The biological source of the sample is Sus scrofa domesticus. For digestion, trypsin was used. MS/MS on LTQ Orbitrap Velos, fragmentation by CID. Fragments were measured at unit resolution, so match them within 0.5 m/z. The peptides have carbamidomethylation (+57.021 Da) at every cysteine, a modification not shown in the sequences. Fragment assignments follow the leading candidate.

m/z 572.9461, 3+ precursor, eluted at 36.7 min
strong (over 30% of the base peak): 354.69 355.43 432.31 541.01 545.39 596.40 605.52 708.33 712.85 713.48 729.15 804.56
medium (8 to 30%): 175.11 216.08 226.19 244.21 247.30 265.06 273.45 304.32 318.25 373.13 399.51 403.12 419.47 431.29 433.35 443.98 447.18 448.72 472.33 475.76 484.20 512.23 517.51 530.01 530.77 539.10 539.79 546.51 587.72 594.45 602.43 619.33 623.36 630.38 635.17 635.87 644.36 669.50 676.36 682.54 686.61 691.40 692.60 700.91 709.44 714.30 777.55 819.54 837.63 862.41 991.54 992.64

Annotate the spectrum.
* 175.11 = y1 +R
* 304.32 = y2 +E
* 432.31 = y3 +K
* 545.39 = y4 +L
* 273.45 = y4++
* 708.33 = y5 +Y
* 354.69 = y5++
* 837.63 = y6 +E
* 419.47 = y6++
* 512.23 = y7++ +W
* 541.01 = y8++ +G
* 605.52 = y9++ +E
* 669.50 = y10++ +K
* 712.85 = y11++ +S
* 691.40 = y5-NH3
* 619.33 = b5-H2O
* 265.06 = a2
* 433.35 = y3 isotope
* 546.51 = y4 isotope
* 709.44 = y5 isotope

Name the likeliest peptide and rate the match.
EYSKEGWEYLKER
Certainty: secure

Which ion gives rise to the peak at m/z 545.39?
For m/z 545.39, the assignment is y4: the last 4 residues (LKER), charge 1+.

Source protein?
MICOS complex subunit MIC13 (MICOS13, A1XQR7), residues 104 to 116 (not unique: other genes encoding it, 1).